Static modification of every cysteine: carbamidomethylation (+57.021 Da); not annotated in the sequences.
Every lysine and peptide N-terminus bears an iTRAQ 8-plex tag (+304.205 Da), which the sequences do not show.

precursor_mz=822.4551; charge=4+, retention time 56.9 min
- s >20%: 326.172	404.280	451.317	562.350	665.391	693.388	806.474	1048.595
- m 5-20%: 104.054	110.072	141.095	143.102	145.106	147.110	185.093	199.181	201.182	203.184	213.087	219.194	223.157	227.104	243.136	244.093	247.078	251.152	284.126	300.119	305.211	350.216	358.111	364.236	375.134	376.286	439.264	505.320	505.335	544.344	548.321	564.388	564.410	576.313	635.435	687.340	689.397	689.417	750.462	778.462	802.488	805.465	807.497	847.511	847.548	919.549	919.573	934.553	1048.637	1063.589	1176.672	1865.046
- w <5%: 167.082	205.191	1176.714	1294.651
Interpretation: VTGMLLEMDQPEVLHLIESPDALK
How sure: 99%
Chemical formula: C132[13C]14H244N34[15N]2O44S2
Monoisotopic mass: 3285.7814 Da
Mass error: +3.0 ppm
Measured neutral mass: 3285.791 Da
Assigned peaks: 451.317 = y1; 564.410 = y2; 635.435 = y3; 750.462 = y4; 847.511 = y5; 934.553 = y6; 1063.589 = y7; 1176.672 = y8; 1865.046 = y14; 404.280 = b1; 505.335 = b2; 562.350 = b3; 693.388 = b4; 806.474 = b5; 919.549 = b6; 1048.595 = b7; 1294.651 = b9; 544.344 = b3-H2O; 376.286 = a1; 665.391 = a4; 167.082 = SP-H2O internal; 185.093 = SP internal; 213.087 = PD internal; 244.093 = DQ internal; 300.119 = SPD internal; 326.172 = PEV internal; 350.216 = VLH internal; 375.134 = MDQ internal; 576.313 = PEVLH internal; 689.397 = PEVLHL internal; 104.054 = immonium M; 110.072 = immonium H; 305.211 = intact tag

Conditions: Species: Arachis hypogaea. Recorded for this sample: run type: fraction series; material: shell; extract: high-pH reversed-phase peptide fraction; itraq channels: mixed treatment conditions. The digest was prepared with trypsin. Data were collected on TripleTOF 5600.